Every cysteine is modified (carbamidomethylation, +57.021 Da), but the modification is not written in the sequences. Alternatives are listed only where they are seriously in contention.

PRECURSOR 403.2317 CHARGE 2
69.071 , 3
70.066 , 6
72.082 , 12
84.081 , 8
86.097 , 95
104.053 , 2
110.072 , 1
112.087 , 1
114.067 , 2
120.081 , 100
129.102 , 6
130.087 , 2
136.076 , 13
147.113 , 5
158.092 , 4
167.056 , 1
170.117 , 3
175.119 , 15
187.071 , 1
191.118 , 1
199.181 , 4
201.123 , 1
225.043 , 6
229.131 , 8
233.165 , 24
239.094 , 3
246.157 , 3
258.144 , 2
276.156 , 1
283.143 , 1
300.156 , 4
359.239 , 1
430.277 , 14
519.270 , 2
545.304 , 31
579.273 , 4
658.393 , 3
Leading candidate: FIDAIAR
Confidence in the match: 0.99
Alternatives: none close
Elemental formula: C37H60N10O10
Theoretical neutral mass: 804.4494 Da
Precursor mass error: -0.7 ppm
Observed mass: 804.449 Da
Ion assignments:
120.08	imm F
86.10	imm L/I
545.30	y5
233.17	a2
175.12	y1
430.28	y4
229.13	y2-NH3
158.09	y1-NH3
300.16	internal IDA
658.39	y6
246.16	y2
112.09	imm R-NH3
187.07	internal DA
359.24	y3

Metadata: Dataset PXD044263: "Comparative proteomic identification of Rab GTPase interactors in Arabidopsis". Species of origin: Arabidopsis thaliana. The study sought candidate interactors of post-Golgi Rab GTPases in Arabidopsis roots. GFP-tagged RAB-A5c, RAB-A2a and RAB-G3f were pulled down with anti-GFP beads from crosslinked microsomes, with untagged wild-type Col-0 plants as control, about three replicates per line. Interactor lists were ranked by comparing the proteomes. Sample details: strain: Col-0; material: roots; treatment: naphthyl acetic acid; dose: 5 µM; time: 3 days after treatment (17 days growth); medium: 0.3x Murashige and Skoog, 1% sucrose, liquid; extract: anti-GFP co-immunoprecipitation of crosslinked microsomes. The proteins had been digested by trypsin. Instrument = Q Exactive.